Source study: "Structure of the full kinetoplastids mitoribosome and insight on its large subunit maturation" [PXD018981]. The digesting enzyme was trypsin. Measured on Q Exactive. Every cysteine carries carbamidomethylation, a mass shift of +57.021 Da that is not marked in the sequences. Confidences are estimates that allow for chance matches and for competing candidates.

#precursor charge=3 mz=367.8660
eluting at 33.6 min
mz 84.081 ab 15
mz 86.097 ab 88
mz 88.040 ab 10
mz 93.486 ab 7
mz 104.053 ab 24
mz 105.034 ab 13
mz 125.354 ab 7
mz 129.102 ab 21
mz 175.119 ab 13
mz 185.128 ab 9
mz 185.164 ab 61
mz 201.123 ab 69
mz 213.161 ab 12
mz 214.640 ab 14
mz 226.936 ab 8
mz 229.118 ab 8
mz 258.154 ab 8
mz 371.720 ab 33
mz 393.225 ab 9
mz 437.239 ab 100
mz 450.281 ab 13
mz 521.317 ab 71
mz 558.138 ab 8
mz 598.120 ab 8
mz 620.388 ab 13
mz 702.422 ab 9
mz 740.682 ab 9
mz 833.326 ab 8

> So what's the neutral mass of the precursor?
Multiplying (m/z − 1.00728) by 3 gives a neutral mass of 1100.576 Da.

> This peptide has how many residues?
9 residues in total.

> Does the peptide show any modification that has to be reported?
No, there is none to report.

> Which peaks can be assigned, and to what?
175.12	y1 +R
214.64	y3++ +RP
371.72	y6++ +AKD
437.24	y7++ +M
229.12	b2 +DL
88.04	a1
201.12	a2
84.08	imm. K-NH3
86.10	imm. L/I
104.05	imm. M

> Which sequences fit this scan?
DLMAKDRPR (0.95)

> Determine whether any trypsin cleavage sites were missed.
Number missed: 1, directly after K5.

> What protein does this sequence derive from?
Uncharacterized protein (ECC02_004773, A0A7J6Y819, Trypanosoma cruzi), residues 469 to 477; number of other genes with the same peptide: 3.

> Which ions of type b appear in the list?
b2.